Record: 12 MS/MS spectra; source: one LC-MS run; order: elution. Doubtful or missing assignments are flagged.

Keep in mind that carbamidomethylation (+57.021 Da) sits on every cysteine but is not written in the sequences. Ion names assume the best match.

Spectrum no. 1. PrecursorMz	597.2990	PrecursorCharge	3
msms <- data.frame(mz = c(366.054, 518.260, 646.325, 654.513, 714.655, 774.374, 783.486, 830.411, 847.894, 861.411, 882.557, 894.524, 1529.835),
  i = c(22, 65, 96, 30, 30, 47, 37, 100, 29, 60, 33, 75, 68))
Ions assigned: 518.260 is y4+, 646.325 is y5+, 774.374 is y6+, 830.411 is b7+, 861.411 is y7+
Candidate: KLLECGEVSQQDIDR, probability 90%
Modifications: only the fixed ones
Calculated monoisotopic mass: 1788.8676 Da
Precursor error: +4.2 ppm
Backbone bonds with an ion: 5 of 14
Precursor neutral mass: 1788.875 Da

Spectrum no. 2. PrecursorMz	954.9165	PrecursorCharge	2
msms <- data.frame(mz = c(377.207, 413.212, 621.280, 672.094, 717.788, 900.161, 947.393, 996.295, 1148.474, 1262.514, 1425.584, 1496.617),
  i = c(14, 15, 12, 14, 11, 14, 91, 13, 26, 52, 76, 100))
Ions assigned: 413.212 is b4+, 621.280 is y5+, 947.393 is y8+, 1148.474 is y10+, 1262.514 is y11+, 1425.584 is y12+, 1496.617 is y13+
Candidate: NINAAYNSNPNDEDAMR, probability 90%
Modifications: none
Calculated monoisotopic mass: 1907.8068 Da
Precursor error: +6.1 ppm
Backbone bonds with an ion: 6 of 16
Precursor neutral mass: 1907.818 Da

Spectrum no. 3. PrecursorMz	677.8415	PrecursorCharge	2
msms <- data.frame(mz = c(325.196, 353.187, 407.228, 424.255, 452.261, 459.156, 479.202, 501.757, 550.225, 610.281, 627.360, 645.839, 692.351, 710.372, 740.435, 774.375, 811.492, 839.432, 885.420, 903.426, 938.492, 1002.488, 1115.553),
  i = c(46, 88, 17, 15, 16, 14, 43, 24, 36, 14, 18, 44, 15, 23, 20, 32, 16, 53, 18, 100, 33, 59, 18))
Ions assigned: 353.187 is b3+, 407.228 is y3+, 501.757 is y8++, 645.839 is parent-CH4SO++, 774.375 is y6+, 885.420 is y7-H2O+, 903.426 is y7+, 938.492 is y8-CH4SO+, 1002.488 is y8+
Candidate: [Gln->pyro-Glu]-QQIVETEHLM[Oxidation]K, probability 90%
Modifications: cyclisation to pyroglutamate on the N-terminus and oxidation on M10
Calculated monoisotopic mass: 1353.6599 Da
Precursor error: +6.3 ppm
Backbone bonds with an ion: 4 of 10
Precursor neutral mass: 1353.668 Da

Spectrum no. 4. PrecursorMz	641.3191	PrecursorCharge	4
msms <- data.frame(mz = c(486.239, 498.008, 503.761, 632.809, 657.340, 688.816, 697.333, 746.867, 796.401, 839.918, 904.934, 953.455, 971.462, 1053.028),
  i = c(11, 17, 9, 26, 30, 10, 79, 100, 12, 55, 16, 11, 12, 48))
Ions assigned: 486.239 is b9++, 503.761 is y8++, 632.809 is y10++, 688.816 is y11-NH3++, 697.333 is y11++, 746.867 is y12++, 796.401 is y13++, 839.918 is y14++, 953.455 is b9-H2O+, 1053.028 is y18++
Candidate: AEEKPTVESVVEEETKDREETK, probability 90%
Modifications: none
Calculated monoisotopic mass: 2561.2344 Da
Precursor error: +5.0 ppm
Backbone bonds with an ion: 7 of 21
Precursor neutral mass: 2561.247 Da

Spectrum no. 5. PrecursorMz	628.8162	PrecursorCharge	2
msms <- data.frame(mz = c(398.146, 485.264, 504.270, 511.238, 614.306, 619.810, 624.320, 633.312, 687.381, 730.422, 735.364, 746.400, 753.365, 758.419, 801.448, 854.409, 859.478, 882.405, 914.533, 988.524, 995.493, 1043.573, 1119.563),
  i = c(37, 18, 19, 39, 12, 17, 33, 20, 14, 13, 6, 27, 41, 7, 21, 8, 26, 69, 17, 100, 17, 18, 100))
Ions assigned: 398.146 is b3+, 485.264 is internal-EIIE, 504.270 is y4+, 511.238 is b4+, 619.810 is parent-H2O++, 624.320 is b5+, 633.312 is y5+, 735.364 is b6-H2O+, 746.400 is y6+, 753.365 is b6+, 854.409 is a7+, 859.478 is y7+, 882.405 is b7+, 988.524 is y8+, 995.493 is b8+, 1119.563 is y9+
Candidate: HMEIIEEIDK, probability 99%
Modifications: none
Calculated monoisotopic mass: 1255.6118 Da
Precursor error: +4.8 ppm
Backbone bonds with an ion: 8 of 9
Precursor neutral mass: 1255.618 Da

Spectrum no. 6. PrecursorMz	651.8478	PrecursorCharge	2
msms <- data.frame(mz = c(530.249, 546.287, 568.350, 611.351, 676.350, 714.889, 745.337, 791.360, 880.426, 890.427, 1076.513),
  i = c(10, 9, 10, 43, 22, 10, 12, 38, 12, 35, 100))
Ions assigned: 530.249 is y9-NH3++, 676.350 is y6+, 791.360 is y7+, 890.427 is y8+, 1076.513 is y9+
Candidate: IIWVDTSGQQR, probability 90%
Modifications: none
Calculated monoisotopic mass: 1301.6728 Da
Precursor error: +6.3 ppm
Backbone bonds with an ion: 4 of 10
Precursor neutral mass: 1301.681 Da

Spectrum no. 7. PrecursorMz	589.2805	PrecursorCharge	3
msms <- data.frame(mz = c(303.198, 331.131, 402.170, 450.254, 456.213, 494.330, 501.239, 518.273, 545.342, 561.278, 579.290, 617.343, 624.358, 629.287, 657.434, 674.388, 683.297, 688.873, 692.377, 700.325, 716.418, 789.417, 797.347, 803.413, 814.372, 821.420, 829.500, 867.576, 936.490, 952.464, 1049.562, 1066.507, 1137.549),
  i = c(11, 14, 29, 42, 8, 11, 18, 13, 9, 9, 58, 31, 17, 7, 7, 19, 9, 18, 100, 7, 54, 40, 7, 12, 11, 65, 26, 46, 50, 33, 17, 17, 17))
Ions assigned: 331.131 is b3+, 402.170 is b4+, 450.254 is y3+, 501.239 is b5+, 561.278 is y4-H2O+, 579.290 is y4+, 629.287 is b6+, 683.297 is b7-NH3+, 692.377 is y5+, 700.325 is b7+, 797.347 is b8-NH3+, 803.413 is y6-H2O+, 814.372 is b8+, 821.420 is y6+, 952.464 is y7+, 1066.507 is y8+, 1137.549 is y9+
Candidate: SENAVQANMELEFQR, probability 99%
Modifications: none
Calculated monoisotopic mass: 1764.8101 Da
Precursor error: +5.4 ppm
Backbone bonds with an ion: 10 of 14
Precursor neutral mass: 1764.820 Da

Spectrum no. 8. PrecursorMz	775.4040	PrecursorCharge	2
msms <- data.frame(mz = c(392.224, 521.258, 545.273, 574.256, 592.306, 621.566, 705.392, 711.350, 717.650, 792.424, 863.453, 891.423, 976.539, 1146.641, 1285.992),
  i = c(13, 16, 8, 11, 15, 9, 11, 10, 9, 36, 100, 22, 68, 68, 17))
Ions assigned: 574.256 is b5+, 792.424 is y7+, 863.453 is y8+, 976.539 is y9+
Candidate: SRSENIALQTSSTR, probability 60%; none of these, probability 40%
Precursor neutral mass: 1548.793 Da

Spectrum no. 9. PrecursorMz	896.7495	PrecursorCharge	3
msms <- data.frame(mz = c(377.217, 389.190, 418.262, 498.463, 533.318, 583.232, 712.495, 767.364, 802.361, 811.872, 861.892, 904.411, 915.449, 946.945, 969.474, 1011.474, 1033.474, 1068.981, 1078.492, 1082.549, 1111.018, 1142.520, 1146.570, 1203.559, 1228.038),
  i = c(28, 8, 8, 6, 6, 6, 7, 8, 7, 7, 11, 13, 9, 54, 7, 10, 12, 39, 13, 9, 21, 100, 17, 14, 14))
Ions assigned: 418.262 is y4+, 767.364 is y7+, 802.361 is y14-H2O++, 861.892 is y15++, 904.411 is y8+, 946.945 is y17++, 969.474 is y9-CH4SO+, 1011.474 is y18++, 1033.474 is y9+, 1068.981 is y19++, 1078.492 is b19++, 1082.549 is y10-CH4SO+, 1142.520 is y20++, 1146.570 is y10+, 1228.038 is b22++
Candidate: FSGIFDEGLTESQMIEHM[Oxidation]SDLASK, probability 90%
Modifications: oxidation on M18
Calculated monoisotopic mass: 2687.2095 Da
Precursor error: +6.4 ppm
Backbone bonds with an ion: 12 of 23
Precursor neutral mass: 2687.227 Da

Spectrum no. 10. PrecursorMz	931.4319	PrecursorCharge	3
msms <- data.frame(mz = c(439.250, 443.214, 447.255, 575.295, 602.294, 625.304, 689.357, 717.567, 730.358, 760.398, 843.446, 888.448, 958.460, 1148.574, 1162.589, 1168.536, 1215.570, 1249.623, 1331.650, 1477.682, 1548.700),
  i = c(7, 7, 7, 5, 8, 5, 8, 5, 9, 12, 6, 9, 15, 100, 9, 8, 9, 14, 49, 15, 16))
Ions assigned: 443.214 is b4+, 602.294 is y4+, 730.358 is y5+, 843.446 is y6+, 958.460 is y7+, 1215.570 is y9+, 1477.682 is y11+, 1548.700 is y12+
Candidate: ALEEINQEM[Oxidation]GLAFDEQDLQYYTR, probability 90%
Modifications: oxidation on M9
Calculated monoisotopic mass: 2791.2647 Da
Precursor error: +3.3 ppm
Backbone bonds with an ion: 8 of 22
Precursor neutral mass: 2791.274 Da

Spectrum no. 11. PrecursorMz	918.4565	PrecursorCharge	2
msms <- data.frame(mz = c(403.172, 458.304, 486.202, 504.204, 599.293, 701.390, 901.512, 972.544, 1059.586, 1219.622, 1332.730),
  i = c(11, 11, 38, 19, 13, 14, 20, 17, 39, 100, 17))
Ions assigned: 458.304 is y4+, 486.202 is b4-H2O+, 504.204 is b4+, 599.293 is b5-H2O+, 701.390 is y6+, 901.512 is y8+, 972.544 is y9+, 1059.586 is y10+, 1219.622 is y11+
Candidate: [Gln->pyro-Glu]-QQYTLCSASLQDIVAR, probability 90%
Modifications: cyclisation to pyroglutamate on the N-terminus
Calculated monoisotopic mass: 1834.8883 Da
Precursor error: +5.5 ppm
Backbone bonds with an ion: 7 of 15
Precursor neutral mass: 1834.898 Da

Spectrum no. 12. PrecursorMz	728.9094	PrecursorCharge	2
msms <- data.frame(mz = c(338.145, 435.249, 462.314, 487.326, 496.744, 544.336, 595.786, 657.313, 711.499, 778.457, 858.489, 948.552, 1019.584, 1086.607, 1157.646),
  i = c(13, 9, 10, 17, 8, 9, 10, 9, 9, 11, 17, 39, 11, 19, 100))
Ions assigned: 487.326 is y5+, 858.489 is y8+, 1086.607 is y10+, 1157.646 is y11+
Candidate: LWADLEEIGLAVK, probability 90%
Modifications: none
Calculated monoisotopic mass: 1455.7973 Da
Precursor error: +4.7 ppm
Backbone bonds with an ion: 4 of 12
Precursor neutral mass: 1455.804 Da

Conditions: Sample source (organism): Arabidopsis thaliana. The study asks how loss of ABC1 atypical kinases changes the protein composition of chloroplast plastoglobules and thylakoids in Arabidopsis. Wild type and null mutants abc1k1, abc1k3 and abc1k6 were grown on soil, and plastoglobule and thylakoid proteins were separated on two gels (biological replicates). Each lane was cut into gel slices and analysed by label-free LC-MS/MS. Experimental condition: strain: Col-0; time: 2.5 weeks growth; medium: soil, 16 hour photoperiod. Enzymatic digestion was performed using trypsin. Instrument | Q Exactive.